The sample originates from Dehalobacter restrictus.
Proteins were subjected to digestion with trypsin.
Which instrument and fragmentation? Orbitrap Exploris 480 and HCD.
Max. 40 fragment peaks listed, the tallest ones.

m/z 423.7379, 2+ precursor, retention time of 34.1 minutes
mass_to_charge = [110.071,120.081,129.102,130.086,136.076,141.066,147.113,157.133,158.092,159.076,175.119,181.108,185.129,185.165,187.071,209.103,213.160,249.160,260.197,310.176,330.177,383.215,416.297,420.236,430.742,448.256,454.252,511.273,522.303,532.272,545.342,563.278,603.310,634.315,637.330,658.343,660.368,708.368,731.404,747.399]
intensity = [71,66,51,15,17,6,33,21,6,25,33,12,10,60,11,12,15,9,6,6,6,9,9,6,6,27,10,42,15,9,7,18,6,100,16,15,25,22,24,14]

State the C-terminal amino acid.
It is arginine (R).

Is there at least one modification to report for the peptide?
No, there is none to report.

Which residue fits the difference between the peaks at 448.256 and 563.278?
The difference is 115.022, which corresponds to aspartate (D), residue mass 115.027.

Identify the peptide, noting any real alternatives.
VIADTTAR
Confidence in the match: 0.99
Not ruled out: none

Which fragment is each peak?
158.092 y1-NH3
175.119 y1
185.165 a2
213.160 b2
330.177 y3-NH3
448.256 y4
563.278 y5
634.315 y6
747.399 y7

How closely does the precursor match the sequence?
+0.7 ppm, based on a calculated m/z of 423.7376.

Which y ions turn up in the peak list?
y1, y4, y5, y6 and y7.

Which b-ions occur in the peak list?
b2.

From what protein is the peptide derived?
Protein translocase subunit SecA (secA, A0A857DLM9), residues 633 to 640.